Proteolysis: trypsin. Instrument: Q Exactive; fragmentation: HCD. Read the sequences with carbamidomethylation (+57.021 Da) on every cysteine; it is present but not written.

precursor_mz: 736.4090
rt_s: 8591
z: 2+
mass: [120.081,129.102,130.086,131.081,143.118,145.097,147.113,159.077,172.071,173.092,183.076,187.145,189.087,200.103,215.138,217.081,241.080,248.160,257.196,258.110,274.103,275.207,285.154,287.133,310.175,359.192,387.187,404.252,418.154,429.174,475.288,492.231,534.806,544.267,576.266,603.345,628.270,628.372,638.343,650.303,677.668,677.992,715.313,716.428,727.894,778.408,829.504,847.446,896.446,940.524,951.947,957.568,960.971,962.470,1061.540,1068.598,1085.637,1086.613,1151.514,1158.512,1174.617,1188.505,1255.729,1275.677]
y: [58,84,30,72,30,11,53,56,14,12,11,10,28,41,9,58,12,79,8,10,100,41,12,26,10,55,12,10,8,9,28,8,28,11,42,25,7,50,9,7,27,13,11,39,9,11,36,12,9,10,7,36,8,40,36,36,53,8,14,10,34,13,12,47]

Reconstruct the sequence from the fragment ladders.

From precursor m/z 736.4090 and charge 2+, the neutral mass comes to 1470.803 Da.

Start at 19.018 (water plus a proton) and follow the y series from the C-terminus:
y1 147.113: +128.095 = K
y2 275.207: +128.094 = K
y3 404.252: +129.045 = E
y4 475.288: +71.036 = A
y5 603.345: +128.057 = Q
y6 716.428: +113.083 = L/I
y7 829.504: +113.076 = L/I
y8 957.568: +128.064 = Q
y9 1085.637: +128.069 = Q
y11 1255.729: +170.092 = perhaps A + V, or G + L/I (order unknown)
Delta (MH+ - last y): 216.08 = perhaps D + T, or E + S (order unknown)

b series (read from the N-terminus; start 1.007, a proton):
b2 217.081: +216.074 = perhaps D + T, or E + S (order unknown)
b3 274.103: +57.022 = G
b4 387.187: +113.084 = L/I

These steps get as far as (216.074 Da)GLQQLLQAEKK, leaving the gaps open. Each L may be isoleucine.

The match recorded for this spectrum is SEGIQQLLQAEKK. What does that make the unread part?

SE accounts for the 216.074 gap (calc. 216.075).
Whole peptide: calculated 1470.804 Da, measured 1470.803.

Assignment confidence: very high, 99%
Peak labels: {"y1-H2O": 129.102, "y1-NH3": 130.086, "y1": 147.113, "a2": 189.087, "b2": 217.081, "y2-H2O": 257.196, "b3": 274.103, "y2": 275.207, "a4": 359.192, "b4": 387.187, "y3": 404.252, "y4": 475.288, "y9-NH3++": 534.806, "y5": 603.345, "y11++": 628.372, "y6": 716.428, "precursor-NH3++": 727.894, "y7": 829.504, "y8": 957.568, "y9-NH3": 1068.598, "y9": 1085.637, "y11": 1255.729}